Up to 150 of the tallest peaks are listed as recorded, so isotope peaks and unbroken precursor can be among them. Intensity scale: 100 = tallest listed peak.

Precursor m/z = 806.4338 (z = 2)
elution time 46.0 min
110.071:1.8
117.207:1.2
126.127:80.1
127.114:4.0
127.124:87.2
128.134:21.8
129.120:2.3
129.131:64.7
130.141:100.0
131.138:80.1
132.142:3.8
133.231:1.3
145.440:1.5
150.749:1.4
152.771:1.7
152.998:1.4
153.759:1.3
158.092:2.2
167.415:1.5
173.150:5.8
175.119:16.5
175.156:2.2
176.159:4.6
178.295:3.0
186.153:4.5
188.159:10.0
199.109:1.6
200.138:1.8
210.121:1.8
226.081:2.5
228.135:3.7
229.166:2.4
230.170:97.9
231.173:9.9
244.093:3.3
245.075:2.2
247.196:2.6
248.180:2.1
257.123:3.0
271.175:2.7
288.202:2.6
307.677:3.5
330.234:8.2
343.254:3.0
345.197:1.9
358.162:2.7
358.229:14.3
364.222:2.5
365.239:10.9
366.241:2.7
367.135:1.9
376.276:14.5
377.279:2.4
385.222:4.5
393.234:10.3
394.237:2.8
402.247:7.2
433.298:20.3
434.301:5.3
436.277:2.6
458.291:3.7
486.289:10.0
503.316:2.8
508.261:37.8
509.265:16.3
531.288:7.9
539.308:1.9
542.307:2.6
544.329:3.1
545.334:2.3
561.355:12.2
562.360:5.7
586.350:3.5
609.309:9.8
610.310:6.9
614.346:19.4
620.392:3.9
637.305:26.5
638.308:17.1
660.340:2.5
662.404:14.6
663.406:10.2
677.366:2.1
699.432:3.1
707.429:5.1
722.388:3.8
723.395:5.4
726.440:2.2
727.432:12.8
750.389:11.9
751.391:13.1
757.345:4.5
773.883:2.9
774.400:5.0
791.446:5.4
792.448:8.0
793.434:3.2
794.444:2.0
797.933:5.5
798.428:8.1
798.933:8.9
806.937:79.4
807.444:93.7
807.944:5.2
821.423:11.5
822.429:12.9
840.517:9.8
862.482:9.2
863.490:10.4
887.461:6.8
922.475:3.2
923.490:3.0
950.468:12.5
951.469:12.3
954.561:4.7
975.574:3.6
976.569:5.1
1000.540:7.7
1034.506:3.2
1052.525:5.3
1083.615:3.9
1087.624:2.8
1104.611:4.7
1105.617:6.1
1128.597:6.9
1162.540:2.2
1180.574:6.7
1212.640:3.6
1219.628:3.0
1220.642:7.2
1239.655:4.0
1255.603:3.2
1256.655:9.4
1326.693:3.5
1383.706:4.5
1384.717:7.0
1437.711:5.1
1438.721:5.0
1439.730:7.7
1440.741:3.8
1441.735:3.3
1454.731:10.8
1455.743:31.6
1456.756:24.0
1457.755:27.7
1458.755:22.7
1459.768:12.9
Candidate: [TMT6plex]-YDELAETQGK[TMT6plex]
Certainty: 99%
Theoretical neutral mass: 1610.8557 Da
Precursor mass error: -1.7 ppm
Backbone bonds with an ion: 9 of 9
Cleavage: one end was not made by the enzyme
Ion assignments:
reporter ion	130.141
whole tag	230.170
reporter ion	127.124
reporter ion	126.127
reporter ion	131.138
reporter ion	129.131
b2	508.261
b3	637.305
reporter ion	128.134
y2	433.298
b3 M+1	638.308
b2 M+1	509.265
y4	662.404
y1	376.276
b6	950.468
b6 M+1	951.469
y3	561.355
b4	750.389
b5	821.423
a1	365.239
b1	393.234
y4 M+1	663.406
whole tag M+1	231.173
a3	609.309
y6	862.482
a3 M+1	610.310
y8 M+1	1105.617
y3 M+1	562.360
y5	791.446
y2 M+1	434.301
y8	1104.611
a4	722.388
reporter ion M+1	132.142
y7	975.574
a5	793.434
a6	922.475
y3-NH3	544.329
y9	1219.628
b1 M+1	394.237
int. DEL	358.162
a1 M+1	366.241
y1 M+1	377.279
y3-NH3 M+1	545.334
b8-NH3	1162.540

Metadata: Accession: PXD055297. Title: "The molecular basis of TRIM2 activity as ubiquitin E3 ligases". Organisms in this study: Homo sapiens and Mus musculus. Experimental condition: method: TMT isobaric labelling, high pH reversed-phase fractionation, nanoLC-MS/MS DDA; fraction: fraction 7. Proteins were digested with trypsin. Fragmentation by HCD.